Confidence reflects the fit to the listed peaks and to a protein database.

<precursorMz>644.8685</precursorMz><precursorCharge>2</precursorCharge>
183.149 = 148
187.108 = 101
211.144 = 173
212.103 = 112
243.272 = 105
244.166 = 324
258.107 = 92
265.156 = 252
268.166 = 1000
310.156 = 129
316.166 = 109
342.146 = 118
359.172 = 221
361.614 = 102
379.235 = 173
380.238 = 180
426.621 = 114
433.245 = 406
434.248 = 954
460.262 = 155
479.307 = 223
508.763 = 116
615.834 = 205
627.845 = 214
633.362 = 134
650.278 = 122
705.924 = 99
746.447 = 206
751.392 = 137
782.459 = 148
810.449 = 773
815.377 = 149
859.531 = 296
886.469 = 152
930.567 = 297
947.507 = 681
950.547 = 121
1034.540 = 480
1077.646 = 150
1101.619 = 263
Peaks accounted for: 212.103 [b2], 244.166 [y2], 342.146 [b3-NH3], 359.172 [b3], 633.362 [y5], 746.447 [y6], 859.531 [y7], 930.567 [y8], 1077.646 [y9]
Assignment: NPFAILFELPK [99%]
Calculated mass: 1287.7227 Da
Precursor error: -0.2 ppm
Matched intensity: 19%
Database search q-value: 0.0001
Protein: EST/SMG-like protein 2 (ESL2, P36168)
Location: 593-603
Organism: Saccharomyces cerevisiae

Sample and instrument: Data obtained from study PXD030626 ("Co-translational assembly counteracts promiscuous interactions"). Source organism: Saccharomyces cerevisiae. Conditions of this sample: material: affinity pull-down eluate. Protease for the digest: trypsin. The instrument in this experiment was Orbitrap Fusion Lumos. Processing: isotope clusters collapsed and converted to charge 1; other peaks left as measured.